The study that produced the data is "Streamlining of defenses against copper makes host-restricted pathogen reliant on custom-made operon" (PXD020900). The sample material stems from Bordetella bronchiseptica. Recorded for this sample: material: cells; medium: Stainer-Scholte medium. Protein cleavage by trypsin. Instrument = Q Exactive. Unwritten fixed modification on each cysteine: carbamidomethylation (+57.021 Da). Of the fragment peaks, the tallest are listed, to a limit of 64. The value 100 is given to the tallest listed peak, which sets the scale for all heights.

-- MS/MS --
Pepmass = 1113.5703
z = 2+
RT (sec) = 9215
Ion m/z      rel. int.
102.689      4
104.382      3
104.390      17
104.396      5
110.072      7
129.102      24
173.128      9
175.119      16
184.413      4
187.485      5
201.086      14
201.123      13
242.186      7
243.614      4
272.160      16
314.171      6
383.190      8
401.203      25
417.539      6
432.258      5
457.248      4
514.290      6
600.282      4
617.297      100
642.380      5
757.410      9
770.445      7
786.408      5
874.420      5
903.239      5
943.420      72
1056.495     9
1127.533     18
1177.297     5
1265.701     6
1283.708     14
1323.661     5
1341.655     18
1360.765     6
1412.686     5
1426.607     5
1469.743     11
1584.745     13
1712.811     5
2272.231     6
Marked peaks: y1 +R (175.119), y6 (617.297), y9 +PND (943.420), y10 +I (1056.495), y11 +A (1127.533), y13 +TI (1341.655), y14 +A (1412.686), y15 +G (1469.743), y16 +D (1584.745), b2 +SL (201.123), b3 +A (272.160), b4 +E (401.203), b5 +L (514.290), b6 +K (642.380), b7 +D (757.410), b13 (1283.708), y6-NH3 (600.282), y13-H2O (1323.661), b4-H2O (383.190), b13-H2O (1265.701), a2 (173.128), internal-AE (201.086), internal-LK (242.186), internal-LAE (314.171)
Call: SLAELKDGATIAIPNDPSNSGR (confidence 99%)
Chemical formula: C93H156N28O35 | Calculated monoisotopic mass: 2225.1288 Da | Error: -1.2 ppm | Backbone bonds with an ion: 13 of 21 | Protein: Lipoprotein, YaeC family (L490_4343, A0ABR4RLN1) | Residues: 114-135 | Protein's organism: Bordetella bronchiseptica